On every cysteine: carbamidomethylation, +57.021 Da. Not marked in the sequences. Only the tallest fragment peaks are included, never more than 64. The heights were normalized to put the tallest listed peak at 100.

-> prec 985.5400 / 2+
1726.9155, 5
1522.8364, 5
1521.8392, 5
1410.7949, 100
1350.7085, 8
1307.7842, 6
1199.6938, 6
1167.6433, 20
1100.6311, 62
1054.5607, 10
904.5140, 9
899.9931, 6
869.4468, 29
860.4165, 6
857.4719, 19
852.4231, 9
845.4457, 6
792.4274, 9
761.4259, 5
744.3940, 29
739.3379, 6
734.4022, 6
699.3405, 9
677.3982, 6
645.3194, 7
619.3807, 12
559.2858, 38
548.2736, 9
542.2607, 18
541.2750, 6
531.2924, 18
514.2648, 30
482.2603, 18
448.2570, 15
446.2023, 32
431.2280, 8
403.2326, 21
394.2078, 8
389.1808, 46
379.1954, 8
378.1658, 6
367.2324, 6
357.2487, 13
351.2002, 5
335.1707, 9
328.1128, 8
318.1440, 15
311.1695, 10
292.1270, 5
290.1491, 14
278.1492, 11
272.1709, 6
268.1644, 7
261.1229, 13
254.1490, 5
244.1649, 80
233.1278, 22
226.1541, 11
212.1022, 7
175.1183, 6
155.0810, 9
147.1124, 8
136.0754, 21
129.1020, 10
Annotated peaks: 147.1124: y1, 244.1649: y2, 357.2487: y3, 619.3807: y5, 734.4022: y6, 904.5140: y8, 1100.6311: y10, 1199.6938: y11, 1410.7949: y13, 899.9931: y16++, 268.1644: b3, 431.2280: b4, 559.2858: b5, 869.4468: b8, 1350.7085: b13, 129.1020: y1-H2O, 226.1541: y2-H2O, 1521.8392: y14-NH3, 761.4259: y14-NH3++, 541.2750: b5-H2O, 542.2607: b5-NH3, 852.4231: b8-NH3, 403.2326: a4, 531.2924: a5, 155.0810: internal GP, 212.1022: internal PN, 233.1278: internal PY-CO, 254.1490: internal PVG, 261.1229: internal PY, 292.1270: internal YQ, 311.1695: internal PNV, 318.1440: internal GPY, 367.2324: internal PVGI, 378.1658: internal DYV, 389.1808: internal PYQ, 446.2023: internal GPYQ, 482.2603: internal PVGID, 645.3194: internal PVGIDY, 699.3405: internal PYQPNV, 136.0754: immonium Y, 1522.8364: y14-NH3 M+1
What it could be:
  IGPYQPNVPVGIDYVIPK picked at isotope +1 - 90%
Theoretical neutral mass: 1968.0720 Da
Intensity explained: 74%
Protein: Matrin-3 (MATR3, P43243)
Location: 781-798

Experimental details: The biological source of the sample is Homo sapiens. For digestion, trypsin was used. Precursors were fragmented using HCD.